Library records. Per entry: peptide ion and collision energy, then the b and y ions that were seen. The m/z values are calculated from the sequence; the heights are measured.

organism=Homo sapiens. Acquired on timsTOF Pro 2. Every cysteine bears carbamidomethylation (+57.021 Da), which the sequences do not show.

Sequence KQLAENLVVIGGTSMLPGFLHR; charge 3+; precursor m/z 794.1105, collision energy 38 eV
312.178 / 25 y2
363.706 / 29 y6++
399.229 / 38 b7++
420.248 / 17 y7++
425.262 / 33 y3
448.764 / 29 b8++
485.768 / 12 y8++
498.298 / 33 b9++
554.840 / 22 b10++
570.325 / 14 b5
572.330 / 5 y4
579.808 / 15 y10++
583.351 / 17 b11++
608.319 / 33 y11++
611.861 / 26 b12++
629.352 / 8 y5
636.830 / 24 y12++
684.367 / 36 b6
693.372 / 14 y13++
726.405 / 100 y6
742.906 / 5 y14++
797.452 / 28 b7
839.489 / 32 y7
896.520 / 18 b8
970.525 / 5 y18++
970.529 / 13 y8
978.535 / 11 b19++
995.588 / 24 b9
1057.561 / 20 y9
1108.672 / 15 b10
1126.615 / 15 y21++
1158.609 / 5 y10
1165.694 / 13 b11
1215.630 / 18 y11
1272.652 / 5 y12
1385.736 / 11 y13
1484.804 / 14 y14
1654.920 / 10 b16

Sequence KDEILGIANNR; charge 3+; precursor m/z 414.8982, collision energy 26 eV
244.129 / 54 b2
289.162 / 47 y2
373.172 / 6 b3
403.205 / 28 y3
474.242 / 100 y4
486.256 / 65 b4
587.326 / 18 y5
599.340 / 13 b5
644.347 / 44 y6
656.361 / 43 b6
757.432 / 26 y7
769.445 / 6 b7

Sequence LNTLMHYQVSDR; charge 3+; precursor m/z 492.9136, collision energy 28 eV
290.146 / 30 y2
329.182 / 55 b3
377.178 / 23 y3
452.717 / 100 y7++
476.246 / 10 y4
518.237 / 53 y8++
574.779 / 10 y9++
604.305 / 58 y5
625.303 / 50 y10++
767.368 / 19 y6
904.427 / 34 y7
1001.487 / 42 b8
1035.468 / 25 y8
1148.552 / 67 y9

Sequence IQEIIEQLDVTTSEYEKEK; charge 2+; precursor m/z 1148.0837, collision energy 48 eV
371.193 / 40 b3
484.277 / 100 b4
597.361 / 13 b5
696.356 / 64 y5
726.403 / 35 b6
854.462 / 15 b7
967.546 / 15 b8
1114.526 / 48 y9
1213.595 / 32 y10
1328.622 / 28 y11
1441.706 / 15 y12
1569.764 / 59 y13

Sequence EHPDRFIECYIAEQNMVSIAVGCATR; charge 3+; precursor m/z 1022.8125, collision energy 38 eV
267.109 / 34 b2
448.225 / 19 b7++
479.188 / 26 b4
507.234 / 28 y4
564.256 / 25 y5
592.761 / 27 b9++
663.324 / 49 y6
674.293 / 43 b10++
734.361 / 40 y7
766.354 / 31 b12++
768.369 / 51 y14++
830.875 / 34 b13++
847.445 / 8 y8
894.904 / 29 b14++
895.442 / 7 b7
934.477 / 41 y9
941.961 / 18 y17++
951.926 / 34 b15++
1017.446 / 37 b16++
1021.976 / 38 y18++
1024.485 / 100 b8
1066.980 / 36 b17++
1086.498 / 8 y19++
1110.496 / 22 b18++
1143.040 / 16 y20++
1164.586 / 14 y11
1167.038 / 21 b19++
1202.557 / 49 b20++
1252.091 / 44 b21++
1278.629 / 20 y12
1280.602 / 66 b22++
1396.135 / 7 b24++
1400.664 / 18 y24++
1406.688 / 16 y13
1460.663 / 24 b11
1606.768 / 7 y15

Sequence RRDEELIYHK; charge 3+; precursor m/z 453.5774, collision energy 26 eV
214.622 / 13 b3++
279.143 / 17 b4++
284.172 / 27 y2
313.210 / 6 b2
343.664 / 32 b5++
400.206 / 64 b6++
428.236 / 20 b3
447.235 / 13 y3
456.749 / 100 b7++
538.280 / 73 b8++
560.319 / 15 y4
606.810 / 28 b9++
673.403 / 15 y5
686.322 / 11 b5
799.406 / 21 b6
912.490 / 11 b7
1075.553 / 12 b8

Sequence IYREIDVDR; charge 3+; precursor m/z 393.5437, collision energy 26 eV
277.155 / 58 b2
290.146 / 50 y2
389.214 / 99 y3
433.256 / 37 b3
451.738 / 72 y7++
504.241 / 51 y4
533.270 / 100 y8++
562.298 / 94 b4
617.325 / 43 y5
746.368 / 31 y6

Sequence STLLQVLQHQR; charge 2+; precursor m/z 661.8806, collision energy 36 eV
302.171 / 32 b3
415.255 / 14 b4
440.236 / 53 y3
543.314 / 15 b5
568.295 / 26 y4
642.382 / 16 b6
681.379 / 56 y5
780.448 / 55 y6
908.506 / 100 y7
1021.590 / 26 y8
1134.674 / 14 y9